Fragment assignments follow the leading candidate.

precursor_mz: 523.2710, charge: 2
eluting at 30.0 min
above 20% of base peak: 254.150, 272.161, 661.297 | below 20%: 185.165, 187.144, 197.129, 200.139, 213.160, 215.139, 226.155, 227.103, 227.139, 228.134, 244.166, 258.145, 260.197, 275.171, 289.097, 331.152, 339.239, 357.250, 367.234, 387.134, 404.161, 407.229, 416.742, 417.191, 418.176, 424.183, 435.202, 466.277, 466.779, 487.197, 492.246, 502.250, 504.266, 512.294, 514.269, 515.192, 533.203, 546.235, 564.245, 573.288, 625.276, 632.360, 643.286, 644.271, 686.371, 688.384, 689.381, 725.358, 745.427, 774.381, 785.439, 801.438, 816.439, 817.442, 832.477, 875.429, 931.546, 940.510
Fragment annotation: 275.171 y2+ +QK, 435.202 y3+ +C[Carbamidomethyl], 564.245 y4+ +E, 661.297 y5+ +P, 331.152 y5++, 774.381 y6+ +I, 875.429 y7+ +T, 272.161 b3+ +GLT, 258.145 y2-NH3+, 417.191 y3-H2O+, 418.176 y3-NH3+, 546.235 y4-H2O+, 643.286 y5-H2O+, 644.271 y5-NH3+, 254.150 b3-H2O+, 367.234 b4-H2O+, 244.166 a3+, 514.269 precursor-H2O++, 187.144 int. LT-CO, 197.129 int. LT-H2O, 215.139 int. LT, 227.103 int. PE, 289.097 int. C[Carbamidomethyl]Q, 387.134 int. PEC[Carbamidomethyl], 515.192 int. PEC[Carbamidomethyl]Q
Proposed sequence: GLTIPEC[Carbamidomethyl]QK (confident, 99%)
Mods: carbamidomethylation on C7
Formula: C44H76N12O15S
Mass error: +0.1 ppm
Measured neutral mass: 1044.527 Da
Order not shown by the fragments: G1-L2, Q8-K9
Likely co-fragmented peptide: IVSLKDEIK, 2+, precursor 522.82. Ions: 213.160 b2+, 260.197 y2+, 504.266 y4+, 632.360 y5+, 785.439 b7+, 832.477 y7+, 931.546 y8+

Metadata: Biological source: Thermochaetoides thermophila. Conditions of this sample: material: purified mitochondrial complex I. The protease used was trypsin. Fragmentation was carried out by HCD, with Orbitrap Fusion Lumos as the instrument.